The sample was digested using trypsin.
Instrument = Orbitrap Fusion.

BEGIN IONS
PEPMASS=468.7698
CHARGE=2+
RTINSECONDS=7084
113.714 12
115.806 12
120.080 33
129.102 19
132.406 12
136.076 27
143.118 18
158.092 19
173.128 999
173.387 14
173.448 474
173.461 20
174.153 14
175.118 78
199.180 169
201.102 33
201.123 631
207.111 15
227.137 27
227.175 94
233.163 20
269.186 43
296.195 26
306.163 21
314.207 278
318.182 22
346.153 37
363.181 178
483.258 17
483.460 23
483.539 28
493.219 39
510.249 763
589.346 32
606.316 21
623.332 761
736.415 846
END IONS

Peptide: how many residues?
Peptide length = 8 residues.

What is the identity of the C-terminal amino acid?
The residue is arginine (R).

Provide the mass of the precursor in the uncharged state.
935.525 Da = 2 × (m/z − 1.00728).

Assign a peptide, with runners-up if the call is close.
  SLLLFGMR (99%)

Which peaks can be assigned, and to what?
{"120.080": "immonium F", "158.092": "y1-NH3", "173.128": "a2", "175.118": "y1", "199.180": "internal LL-CO", "201.123": "b2", "227.175": "internal LL", "296.195": "b3-H2O", "306.163": "y2", "314.207": "b3", "318.182": "internal LFG", "346.153": "y3-NH3", "363.181": "y3", "493.219": "y4-NH3", "510.249": "y4", "623.332": "y5", "736.415": "y6"}

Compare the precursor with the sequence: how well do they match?
We calculate m/z 468.7704, so the error is -1.3 ppm.